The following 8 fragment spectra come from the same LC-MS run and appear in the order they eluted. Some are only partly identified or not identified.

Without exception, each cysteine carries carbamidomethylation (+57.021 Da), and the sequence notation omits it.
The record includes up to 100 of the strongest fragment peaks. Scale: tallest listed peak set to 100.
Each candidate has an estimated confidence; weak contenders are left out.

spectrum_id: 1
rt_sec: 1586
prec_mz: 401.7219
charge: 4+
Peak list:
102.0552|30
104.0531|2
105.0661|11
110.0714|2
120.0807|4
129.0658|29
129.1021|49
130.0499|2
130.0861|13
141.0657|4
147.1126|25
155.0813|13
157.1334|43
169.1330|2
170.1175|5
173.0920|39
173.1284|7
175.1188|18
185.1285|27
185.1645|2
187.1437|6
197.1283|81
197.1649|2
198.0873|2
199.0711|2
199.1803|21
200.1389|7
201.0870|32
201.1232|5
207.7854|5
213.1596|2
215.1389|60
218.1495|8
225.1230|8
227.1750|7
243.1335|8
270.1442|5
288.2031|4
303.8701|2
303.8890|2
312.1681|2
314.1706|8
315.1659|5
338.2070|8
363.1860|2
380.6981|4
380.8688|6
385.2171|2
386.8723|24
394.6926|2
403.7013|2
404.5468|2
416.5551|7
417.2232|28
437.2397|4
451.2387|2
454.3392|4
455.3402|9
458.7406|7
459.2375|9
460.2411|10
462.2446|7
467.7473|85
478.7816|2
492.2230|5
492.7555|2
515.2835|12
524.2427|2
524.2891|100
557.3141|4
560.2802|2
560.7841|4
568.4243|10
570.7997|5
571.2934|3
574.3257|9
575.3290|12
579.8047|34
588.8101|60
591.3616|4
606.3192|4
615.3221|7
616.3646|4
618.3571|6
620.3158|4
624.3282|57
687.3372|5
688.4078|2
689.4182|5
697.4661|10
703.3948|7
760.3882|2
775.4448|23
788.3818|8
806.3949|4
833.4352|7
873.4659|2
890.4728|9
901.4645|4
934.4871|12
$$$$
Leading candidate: EILAELTGRKGGCAK selected as M+1 - 0.99
Share of listed intensity explained: 65%
Fragment annotation: 102.0552 = a1 | 129.1021 = y1-H2O | 130.0861 = y1-NH3 | 147.1126 = y1 | 157.1334 = int. LA-CO | 173.0920 = int. AE-CO | 185.1285 = int. LA | 199.1803 = int. IL-CO | 200.1389 = y2-H2O | 201.0870 = int. AE | 201.1232 = y2-NH3 | 215.1389 = a2 | 218.1495 = y2 | 225.1230 = b2-H2O | 227.1750 = int. IL | 243.1335 = b2 | 312.1681 = y9^3 | 314.1706 = int. LAE | 338.2070 = b3-H2O | 416.5551 = y12^3 | 417.2232 = y8^2 | 458.7406 = y9-H2O^2 | 459.2375 = y9-NH3^2 | 467.7473 = y9^2 | 492.2230 = y5 | 515.2835 = y10-H2O^2 | 524.2891 = y10^2 | 579.8047 = y11-H2O^2 | 588.8101 = y11^2 | 615.3221 = y12-H2O^2 | 620.3158 = y6 | 624.3282 = y12^2 | 833.4352 = y8 | 934.4871 = y9

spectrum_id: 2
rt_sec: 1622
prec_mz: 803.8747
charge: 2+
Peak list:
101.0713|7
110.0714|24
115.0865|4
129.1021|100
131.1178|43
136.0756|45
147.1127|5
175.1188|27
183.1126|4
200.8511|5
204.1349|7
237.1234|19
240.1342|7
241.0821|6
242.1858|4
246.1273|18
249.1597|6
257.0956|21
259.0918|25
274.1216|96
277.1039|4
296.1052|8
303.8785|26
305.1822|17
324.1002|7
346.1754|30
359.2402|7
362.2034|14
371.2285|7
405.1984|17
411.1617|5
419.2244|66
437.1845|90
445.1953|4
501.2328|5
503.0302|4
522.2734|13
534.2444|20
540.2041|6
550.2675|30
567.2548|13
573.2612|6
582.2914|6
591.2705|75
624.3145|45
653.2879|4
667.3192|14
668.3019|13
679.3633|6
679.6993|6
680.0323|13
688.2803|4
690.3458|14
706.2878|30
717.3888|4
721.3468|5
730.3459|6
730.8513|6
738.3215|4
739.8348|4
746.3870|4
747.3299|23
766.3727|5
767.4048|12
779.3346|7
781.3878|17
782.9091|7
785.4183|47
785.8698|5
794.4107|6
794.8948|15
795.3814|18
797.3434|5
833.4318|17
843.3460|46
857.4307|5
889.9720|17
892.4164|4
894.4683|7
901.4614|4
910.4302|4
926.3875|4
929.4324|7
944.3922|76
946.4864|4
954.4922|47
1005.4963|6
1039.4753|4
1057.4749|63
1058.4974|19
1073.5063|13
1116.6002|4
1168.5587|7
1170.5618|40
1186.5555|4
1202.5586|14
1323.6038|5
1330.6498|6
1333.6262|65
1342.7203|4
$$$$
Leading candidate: LCYIITHGDEKEE - 0.99
Share of listed intensity explained: 46%
Fragment annotation: 110.0714 = Imm-H | 136.0756 = Imm-Y | 246.1273 = a2 | 259.0918 = y2-H2O | 274.1216 = b2 | 277.1039 = y2 | 296.1052 = int. CY-CO | 324.1002 = int. CY | 405.1984 = y3 | 411.1617 = int. THGD | 437.1845 = b3 | 522.2734 = a4 | 534.2444 = y4 | 550.2675 = b4 | 667.3192 = y11^2 | 688.2803 = y6-H2O | 706.2878 = y6 | 721.3468 = b12-H2O^2 | 730.3459 = b12^2 | 730.8513 = b12^2 M+1 | 738.3215 = y12-H2O^2 | 746.3870 = b6-H2O | 747.3299 = y12^2 | 843.3460 = y7 | 901.4614 = b7 | 926.3875 = y8-H2O | 944.3922 = y8 | 1039.4753 = y9-H2O | 1057.4749 = y9 | 1073.5063 = b9 | 1170.5618 = y10 | 1202.5586 = b10 | 1330.6498 = b11 | 1333.6262 = y11

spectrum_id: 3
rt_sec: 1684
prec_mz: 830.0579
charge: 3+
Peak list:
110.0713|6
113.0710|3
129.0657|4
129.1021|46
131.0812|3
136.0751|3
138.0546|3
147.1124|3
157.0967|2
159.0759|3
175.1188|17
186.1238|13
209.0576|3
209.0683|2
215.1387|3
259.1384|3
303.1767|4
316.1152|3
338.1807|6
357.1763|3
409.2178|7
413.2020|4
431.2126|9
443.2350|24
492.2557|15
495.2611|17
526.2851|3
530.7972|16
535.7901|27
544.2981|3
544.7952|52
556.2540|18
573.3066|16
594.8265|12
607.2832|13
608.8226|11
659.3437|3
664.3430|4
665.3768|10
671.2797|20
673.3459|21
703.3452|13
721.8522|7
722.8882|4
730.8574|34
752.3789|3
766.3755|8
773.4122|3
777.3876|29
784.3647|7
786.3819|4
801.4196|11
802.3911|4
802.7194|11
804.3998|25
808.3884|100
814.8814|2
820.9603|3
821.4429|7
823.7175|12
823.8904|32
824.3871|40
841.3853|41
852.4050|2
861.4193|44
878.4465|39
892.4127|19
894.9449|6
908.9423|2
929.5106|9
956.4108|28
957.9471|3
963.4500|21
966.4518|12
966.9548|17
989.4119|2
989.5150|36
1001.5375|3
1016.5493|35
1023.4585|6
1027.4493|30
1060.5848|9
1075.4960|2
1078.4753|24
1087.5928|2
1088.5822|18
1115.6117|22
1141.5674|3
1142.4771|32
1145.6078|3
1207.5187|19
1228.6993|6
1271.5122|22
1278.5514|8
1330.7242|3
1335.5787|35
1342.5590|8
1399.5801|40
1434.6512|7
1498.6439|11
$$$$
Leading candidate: GTGARPYTGKVGAEDADGIDM[Oxidation]AYR selected as M+1 - 0.99
Share of listed intensity explained: 82%
Fragment annotation: 129.0657 = int. GA | 129.1021 = int. VG-CO | 131.0812 = a2 | 136.0751 = Imm-Y | 157.0967 = int. VG | 159.0759 = b2 | 175.1188 = y1 | 186.1238 = int. GK | 316.1152 = int. AED | 338.1807 = y2 | 357.1763 = int. VGAE | 409.2178 = y3 | 431.2126 = b9^2 | 443.2350 = b5 | 492.2557 = y4-CH4SO | 495.2611 = b10^2 | 535.7901 = b11-H2O^2 | 544.7952 = b11^2 | 556.2540 = y4 | 573.3066 = b12^2 | 607.2832 = y5-CH4SO | 608.8226 = b13^2 | 664.3430 = b14-H2O^2 | 671.2797 = y5 | 673.3459 = b14^2 | 703.3452 = b7 | 721.8522 = b15-H2O^2 | 730.8574 = b15^2 | 766.3755 = b16^2 | 777.3876 = y7-CH4SO | 784.3647 = y6 | 786.3819 = b8-H2O | 804.3998 = b8 | 808.3884 = p-CH4SO^3 | 814.8814 = b17-H2O^2 | 823.7175 = p-H2O^3 | 823.8904 = b17^2 | 824.3871 = b17^2 M+1 | 841.3853 = y7 | 852.4050 = b18^2 | 861.4193 = b9 | 892.4127 = y8-CH4SO | 908.9423 = b19^2 | 956.4108 = y8 | 957.9471 = b20-NH3^2 | 963.4500 = y9-CH4SO | 966.4518 = b20^2 | 966.9548 = b20^2 M+1 | 989.5150 = b10 | 1027.4493 = y9 | 1060.5848 = a11 | 1075.4960 = b22^2 | 1078.4753 = y10-CH4SO | 1088.5822 = b11 | 1142.4771 = y10 | 1145.6078 = b12 | 1207.5187 = y11-CH4SO | 1271.5122 = y11 | 1278.5514 = y12-CH4SO | 1335.5787 = y13-CH4SO | 1342.5590 = y12 | 1399.5801 = y13 | 1434.6512 = y14-CH4SO | 1498.6439 = y14

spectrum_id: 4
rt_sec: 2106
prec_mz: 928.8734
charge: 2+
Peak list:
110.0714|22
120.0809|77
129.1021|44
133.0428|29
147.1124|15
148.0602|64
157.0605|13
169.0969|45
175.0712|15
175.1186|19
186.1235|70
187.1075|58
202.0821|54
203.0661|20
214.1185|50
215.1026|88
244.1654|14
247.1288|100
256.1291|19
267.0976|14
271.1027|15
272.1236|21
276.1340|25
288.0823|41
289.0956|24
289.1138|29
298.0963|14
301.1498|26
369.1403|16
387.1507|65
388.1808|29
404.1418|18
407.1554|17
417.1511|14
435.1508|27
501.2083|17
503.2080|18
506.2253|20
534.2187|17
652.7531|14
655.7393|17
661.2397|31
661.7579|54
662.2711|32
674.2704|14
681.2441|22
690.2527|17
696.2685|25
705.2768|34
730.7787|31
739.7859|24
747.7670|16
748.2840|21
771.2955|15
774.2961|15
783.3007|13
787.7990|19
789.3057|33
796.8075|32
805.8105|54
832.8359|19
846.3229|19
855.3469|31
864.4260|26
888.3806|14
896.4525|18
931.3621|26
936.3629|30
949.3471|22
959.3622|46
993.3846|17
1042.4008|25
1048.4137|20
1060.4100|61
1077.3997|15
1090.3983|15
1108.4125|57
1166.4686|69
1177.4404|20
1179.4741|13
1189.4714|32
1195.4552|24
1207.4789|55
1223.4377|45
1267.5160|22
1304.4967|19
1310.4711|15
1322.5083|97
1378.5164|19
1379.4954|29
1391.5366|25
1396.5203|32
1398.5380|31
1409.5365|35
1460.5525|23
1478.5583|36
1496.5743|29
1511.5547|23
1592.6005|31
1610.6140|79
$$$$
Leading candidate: VDGDFQCHTFDSSNVE - 0.99
Share of listed intensity explained: 64%
Fragment annotation: 110.0714 = Imm-H | 120.0809 = Imm-F | 133.0428 = Imm-C(cam) | 148.0602 = y1 | 157.0605 = int. SS-H2O | 175.0712 = int. SS | 186.1235 = int. NV-CO | 187.1075 = a2 | 202.0821 = int. SN | 203.0661 = int. DS | 214.1185 = int. NV | 215.1026 = b2 | 247.1288 = y2 | 271.1027 = int. SSN-H2O | 272.1236 = b3 | 276.1340 = int. FQ | 288.0823 = int. DGD | 289.0956 = int. QC | 289.1138 = int. SSN | 298.0963 = int. CH | 301.1498 = int. SNV | 369.1403 = b4-H2O | 387.1507 = b4 | 388.1808 = int. SSNV | 404.1418 = int. DSSN | 435.1508 = int. DGDF | 501.2083 = int. HTFD | 506.2253 = a5 | 534.2187 = b5 | 652.7531 = b11-H2O^2 | 661.7579 = b11^2 | 662.2711 = b6 | 696.2685 = b12-H2O^2 | 705.2768 = b12^2 | 739.7859 = b13-H2O^2 | 796.8075 = b14-H2O^2 | 805.8105 = b14^2 | 855.3469 = b15^2 | 959.3622 = b8 | 1042.4008 = b9-H2O | 1060.4100 = b9 | 1189.4714 = b10-H2O | 1195.4552 = y10 | 1207.4789 = b10 | 1304.4967 = b11-H2O | 1322.5083 = b11 | 1391.5366 = b12-H2O | 1409.5365 = b12 | 1478.5583 = b13-H2O | 1496.5743 = b13 | 1592.6005 = b14-H2O | 1610.6140 = b14

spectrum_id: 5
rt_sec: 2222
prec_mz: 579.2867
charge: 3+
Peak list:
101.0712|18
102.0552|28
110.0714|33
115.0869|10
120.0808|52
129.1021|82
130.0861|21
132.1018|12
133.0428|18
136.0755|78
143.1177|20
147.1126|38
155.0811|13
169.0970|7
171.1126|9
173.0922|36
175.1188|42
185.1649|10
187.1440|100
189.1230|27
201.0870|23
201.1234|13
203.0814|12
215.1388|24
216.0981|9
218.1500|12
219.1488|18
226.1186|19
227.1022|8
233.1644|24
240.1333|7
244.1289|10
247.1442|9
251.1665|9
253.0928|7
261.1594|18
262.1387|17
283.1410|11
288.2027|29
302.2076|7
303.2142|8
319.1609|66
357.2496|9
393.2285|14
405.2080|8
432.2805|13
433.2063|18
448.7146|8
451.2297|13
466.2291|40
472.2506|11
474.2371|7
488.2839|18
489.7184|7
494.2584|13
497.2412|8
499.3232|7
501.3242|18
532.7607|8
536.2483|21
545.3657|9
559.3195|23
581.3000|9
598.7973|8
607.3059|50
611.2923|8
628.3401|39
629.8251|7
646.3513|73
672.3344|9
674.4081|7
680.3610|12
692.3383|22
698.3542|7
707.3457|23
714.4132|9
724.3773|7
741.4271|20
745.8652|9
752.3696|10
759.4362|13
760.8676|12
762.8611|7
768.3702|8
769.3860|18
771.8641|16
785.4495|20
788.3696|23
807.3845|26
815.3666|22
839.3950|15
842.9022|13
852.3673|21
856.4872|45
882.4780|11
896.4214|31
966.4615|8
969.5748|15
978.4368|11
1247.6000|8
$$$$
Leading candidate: TAGPQSQVLCGVVM[Oxidation]DR selected as M+2 - 0.65
Fragment annotation: 101.0712 = Imm-Q | 133.0428 = Imm-C(cam) | 155.0811 = b2-H2O | 173.0922 = b2 | 175.1188 = y1 | 472.2506 = y4-CH4SO | 532.7607 = y9^2 | 536.2483 = y4 | 628.3401 = y6-CH4SO | 692.3383 = y6 | 769.3860 = b8 | 788.3696 = y7-CH4SO | 852.3673 = y7 | 882.4780 = b9

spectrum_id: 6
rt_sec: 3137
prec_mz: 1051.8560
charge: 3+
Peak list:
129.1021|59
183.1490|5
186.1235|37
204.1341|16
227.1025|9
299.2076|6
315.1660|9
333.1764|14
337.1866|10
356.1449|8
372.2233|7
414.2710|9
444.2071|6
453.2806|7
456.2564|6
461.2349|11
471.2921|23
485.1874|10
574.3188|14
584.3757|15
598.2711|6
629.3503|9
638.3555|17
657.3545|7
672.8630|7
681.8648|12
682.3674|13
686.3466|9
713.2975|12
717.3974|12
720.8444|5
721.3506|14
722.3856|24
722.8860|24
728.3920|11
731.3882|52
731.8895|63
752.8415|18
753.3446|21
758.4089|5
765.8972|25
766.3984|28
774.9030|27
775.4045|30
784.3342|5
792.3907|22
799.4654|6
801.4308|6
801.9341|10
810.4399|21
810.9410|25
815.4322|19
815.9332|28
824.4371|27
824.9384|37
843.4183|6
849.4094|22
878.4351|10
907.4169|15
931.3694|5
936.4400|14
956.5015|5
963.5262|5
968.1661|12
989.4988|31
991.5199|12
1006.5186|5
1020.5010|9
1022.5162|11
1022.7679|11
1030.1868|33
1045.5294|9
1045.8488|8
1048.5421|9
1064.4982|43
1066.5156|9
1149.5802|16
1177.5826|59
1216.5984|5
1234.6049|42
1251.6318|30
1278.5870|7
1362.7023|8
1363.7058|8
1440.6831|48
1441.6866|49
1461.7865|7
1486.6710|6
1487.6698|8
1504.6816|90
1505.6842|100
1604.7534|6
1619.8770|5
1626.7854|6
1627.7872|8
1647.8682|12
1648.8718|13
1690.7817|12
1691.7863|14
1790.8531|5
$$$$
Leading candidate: ADLRETYSQLGKVSVPEEELDAM[Oxidation]LQEGK selected as M+2 - 0.99
Share of listed intensity explained: 75%
Fragment annotation: 129.1021 = y1-H2O | 186.1235 = y2-H2O | 204.1341 = y2 | 227.1025 = int. PE | 299.2076 = int. LGK | 315.1660 = y3-H2O | 333.1764 = y3 | 356.1449 = int. PEE | 372.2233 = int. GKVS | 414.2710 = int. KVSV | 444.2071 = y4-NH3 | 456.2564 = b4 | 461.2349 = y4 | 485.1874 = int. PEEE | 574.3188 = y5 | 598.2711 = int. PEEEL | 657.3545 = y6-CH4SO | 686.3466 = b6 | 713.2975 = int. PEEELD | 720.8444 = y13-CH4SO^2 | 721.3506 = y6 | 722.3856 = b13-H2O^2 | 722.8860 = b13-H2O^2 M+1 | 728.3920 = y7-CH4SO | 731.3882 = b13^2 | 731.8895 = b13^2 M+1 | 752.8415 = y13^2 | 753.3446 = y13^2 M+1 | 765.8972 = b14-H2O^2 | 766.3984 = b14-H2O^2 M+1 | 774.9030 = b14^2 | 775.4045 = b14^2 M+1 | 792.3907 = y7 | 815.4322 = b15-H2O^2 | 815.9332 = b15-H2O^2 M+1 | 824.4371 = b15^2 | 824.9384 = b15^2 M+1 | 843.4183 = y8-CH4SO | 849.4094 = b7 | 907.4169 = y8 | 936.4400 = b8 | 956.5015 = y9-CH4SO | 1020.5010 = y9 | 1064.4982 = b9 | 1177.5826 = b10 | 1216.5984 = b11-H2O | 1234.6049 = b11 | 1278.5870 = y11 | 1362.7023 = b12 | 1363.7058 = b12 M+1 | 1440.6831 = y13-CH4SO | 1441.6866 = y13-CH4SO M+1 | 1486.6710 = y13-H2O | 1487.6698 = y13-H2O M+1 | 1504.6816 = y13 | 1505.6842 = y13 M+1 | 1619.8770 = a15 | 1626.7854 = y15-CH4SO | 1627.7872 = y15-CH4SO M+1 | 1647.8682 = b15 | 1648.8718 = b15 M+1 | 1690.7817 = y15 | 1691.7863 = y15 M+1

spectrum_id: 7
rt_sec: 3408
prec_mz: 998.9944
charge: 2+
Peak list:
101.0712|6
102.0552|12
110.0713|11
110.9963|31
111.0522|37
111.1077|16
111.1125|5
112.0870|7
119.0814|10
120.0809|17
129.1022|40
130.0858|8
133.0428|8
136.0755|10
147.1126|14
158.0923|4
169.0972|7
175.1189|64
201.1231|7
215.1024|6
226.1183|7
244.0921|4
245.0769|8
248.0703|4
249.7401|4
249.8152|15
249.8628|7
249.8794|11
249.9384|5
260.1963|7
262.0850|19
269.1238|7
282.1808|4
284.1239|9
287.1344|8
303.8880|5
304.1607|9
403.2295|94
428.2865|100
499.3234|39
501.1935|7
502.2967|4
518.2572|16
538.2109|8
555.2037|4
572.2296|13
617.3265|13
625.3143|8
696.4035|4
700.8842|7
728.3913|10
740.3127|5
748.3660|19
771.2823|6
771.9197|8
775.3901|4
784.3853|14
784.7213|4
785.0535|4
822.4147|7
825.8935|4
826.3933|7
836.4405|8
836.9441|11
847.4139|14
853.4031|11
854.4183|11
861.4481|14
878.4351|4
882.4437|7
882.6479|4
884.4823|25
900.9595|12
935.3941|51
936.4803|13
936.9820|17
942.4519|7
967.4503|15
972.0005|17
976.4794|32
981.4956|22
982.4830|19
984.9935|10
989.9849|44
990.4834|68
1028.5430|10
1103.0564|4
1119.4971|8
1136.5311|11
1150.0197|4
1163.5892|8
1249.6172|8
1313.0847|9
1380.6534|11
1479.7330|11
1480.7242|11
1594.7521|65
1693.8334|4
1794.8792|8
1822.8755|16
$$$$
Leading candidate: HRLQ[Deamidated]NEIEDLMVDVER - 0.60; alternatively HRLQN[Deamidated]EIEDLMVDVER - 0.35
Fragment annotation (top candidate): 102.0552 = Imm-E | 110.0713 = Imm-H | 112.0870 = Imm-R-NH3 | 158.0923 = y1-NH3 | 175.1189 = y1 | 287.1344 = y2-NH3 | 304.1607 = y2 | 403.2295 = y3 | 518.2572 = y4 | 617.3265 = y5 | 625.3143 = b10^2 | 748.3660 = y6 | 847.4139 = b14^2 | 861.4481 = y7 | 976.4794 = y8 | 989.9849 = p-H2O^2 | 990.4834 = p-NH3^2 | 1119.4971 = b9-NH3 | 1136.5311 = b9 | 1249.6172 = b10 | 1380.6534 = b11 | 1479.7330 = b12 | 1480.7242 = b12 M+1 | 1594.7521 = b13 | 1693.8334 = b14 | 1794.8792 = a15 | 1822.8755 = b15

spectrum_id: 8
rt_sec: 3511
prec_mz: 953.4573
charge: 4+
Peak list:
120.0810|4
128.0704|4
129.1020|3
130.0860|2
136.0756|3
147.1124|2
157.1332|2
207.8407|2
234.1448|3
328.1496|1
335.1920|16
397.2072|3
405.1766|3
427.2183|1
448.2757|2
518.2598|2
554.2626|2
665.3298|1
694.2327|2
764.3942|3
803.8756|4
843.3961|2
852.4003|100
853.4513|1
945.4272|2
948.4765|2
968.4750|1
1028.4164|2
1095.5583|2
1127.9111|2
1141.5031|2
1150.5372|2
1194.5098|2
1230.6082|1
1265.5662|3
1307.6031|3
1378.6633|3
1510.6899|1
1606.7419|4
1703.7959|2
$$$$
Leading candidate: no reliable match

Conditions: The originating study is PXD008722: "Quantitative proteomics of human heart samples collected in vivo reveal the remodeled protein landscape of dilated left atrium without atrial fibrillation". The sample was sourced from Homo sapiens. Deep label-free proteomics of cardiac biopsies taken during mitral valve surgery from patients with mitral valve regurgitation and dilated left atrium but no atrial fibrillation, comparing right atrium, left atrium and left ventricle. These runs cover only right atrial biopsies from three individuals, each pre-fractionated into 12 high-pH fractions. The sample: material: right atrium biopsy; clinical group: mitral valve regurgitation; fraction: 2. Digestion protease: trypsin. Recorded with HCD fragmentation (instrument: Q Exactive).